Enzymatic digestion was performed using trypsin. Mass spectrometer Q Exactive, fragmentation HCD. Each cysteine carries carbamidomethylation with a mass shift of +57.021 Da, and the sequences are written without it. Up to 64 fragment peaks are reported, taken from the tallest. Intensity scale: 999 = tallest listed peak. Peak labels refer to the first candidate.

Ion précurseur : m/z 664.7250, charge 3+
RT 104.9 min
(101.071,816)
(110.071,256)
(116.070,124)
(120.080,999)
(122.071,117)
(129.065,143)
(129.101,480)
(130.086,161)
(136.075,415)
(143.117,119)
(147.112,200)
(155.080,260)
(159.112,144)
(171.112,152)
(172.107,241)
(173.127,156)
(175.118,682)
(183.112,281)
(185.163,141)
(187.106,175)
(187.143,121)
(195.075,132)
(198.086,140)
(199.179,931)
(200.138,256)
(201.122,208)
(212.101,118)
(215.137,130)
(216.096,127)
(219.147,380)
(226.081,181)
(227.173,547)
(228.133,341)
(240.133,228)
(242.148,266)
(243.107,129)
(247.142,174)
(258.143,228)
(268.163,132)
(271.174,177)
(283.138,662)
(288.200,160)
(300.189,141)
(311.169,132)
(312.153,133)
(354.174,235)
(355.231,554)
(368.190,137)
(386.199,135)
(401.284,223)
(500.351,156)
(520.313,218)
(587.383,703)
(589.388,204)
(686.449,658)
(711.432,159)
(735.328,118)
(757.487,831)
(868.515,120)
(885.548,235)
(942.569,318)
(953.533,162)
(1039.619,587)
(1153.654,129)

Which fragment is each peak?
175.118 is y1+ | 288.200 is y2+ | 401.284 is y3+ | 500.351 is y4+ | 587.383 is y5+ | 686.449 is y6+ | 757.487 is y7+ | 885.548 is y8+ | 942.569 is y9+ | 1039.619 is y10+ | 520.313 is y10++ | 1153.654 is y11+ | 227.173 is b2+ | 355.231 is b3+ | 711.432 is b7+ | 953.533 is b9+ | 271.174 is y2-NH3+ | 868.515 is y8-NH3+ | 199.179 is a2+ | 143.117 is int. AV-CO | 155.080 is int. PG | 159.112 is int. VS-CO | 171.112 is int. AV | 173.127 is int. VT-CO | 183.112 is int. VT-H2O | 187.106 is int. VS | 200.138 is int. QV-CO | 201.122 is int. VT | 212.101 is int. NP | 228.133 is int. QV | 240.133 is int. VTG-H2O | 242.148 is int. IQ | 243.107 is int. QN | 258.143 is int. VTG | 283.138 is int. PGQ | 300.189 is int. SVL | 354.174 is int. PGQA | 386.199 is int. QVTG | 101.071 is immonium Q

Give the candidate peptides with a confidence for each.
IIQVTGVQNPGQAVSVLIR
Est. probability: 99%
Alternative assignments: none in contention

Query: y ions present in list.
y1, y2, y3, y4, y5, y6, y7, y8, y9, y10 and y11.

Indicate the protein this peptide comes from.
T-complex protein 1 subunit delta (Bma-cct-4, A0A1I9G4C8), residues 369 to 387.